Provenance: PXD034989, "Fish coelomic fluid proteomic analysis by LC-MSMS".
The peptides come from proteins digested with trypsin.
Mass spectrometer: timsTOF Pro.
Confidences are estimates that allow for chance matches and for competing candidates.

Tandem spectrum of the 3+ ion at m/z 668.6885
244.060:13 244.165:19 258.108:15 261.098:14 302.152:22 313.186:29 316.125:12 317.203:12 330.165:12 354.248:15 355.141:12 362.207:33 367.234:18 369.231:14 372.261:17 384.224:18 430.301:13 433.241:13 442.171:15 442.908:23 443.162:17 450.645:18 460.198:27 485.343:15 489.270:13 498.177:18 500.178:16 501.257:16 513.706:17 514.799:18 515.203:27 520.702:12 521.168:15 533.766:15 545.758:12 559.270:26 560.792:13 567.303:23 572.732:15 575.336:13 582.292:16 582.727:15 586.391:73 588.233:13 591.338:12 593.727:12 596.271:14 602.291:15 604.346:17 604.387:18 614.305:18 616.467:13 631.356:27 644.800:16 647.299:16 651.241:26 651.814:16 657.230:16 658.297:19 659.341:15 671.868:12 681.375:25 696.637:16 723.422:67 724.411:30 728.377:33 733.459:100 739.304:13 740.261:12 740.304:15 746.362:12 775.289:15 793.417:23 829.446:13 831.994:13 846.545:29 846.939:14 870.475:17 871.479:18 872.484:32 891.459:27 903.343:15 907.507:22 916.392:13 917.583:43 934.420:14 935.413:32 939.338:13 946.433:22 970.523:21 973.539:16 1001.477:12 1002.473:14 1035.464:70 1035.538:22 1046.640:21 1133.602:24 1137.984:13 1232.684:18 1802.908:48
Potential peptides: {"ALQAMEQGEEALFTIKPK": 0.99}
Modifications: none | Molecular formula: C89H146N22O28S | Theoretical neutral mass: 2003.0398 Da | Explained intensity: 24% | Backbone bonds with an ion: 10 of 17 | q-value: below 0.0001 | Order not fixed by the main ion series: A1-Q3, M5-Q7, G8-E10, P17-K18
Fragment ions: 244.165 y2; 313.186 b3; 354.248 y3-H2O; 362.207 int. LFT; 367.234 y6++; 372.261 y3; 384.224 b4; 433.241 int. ALFT; 485.343 y4; 586.391 y5; 671.868 y12-H2O++; 733.459 y6; 846.545 y7; 917.583 y8; 1232.684 y11; 1802.908 y16-NH3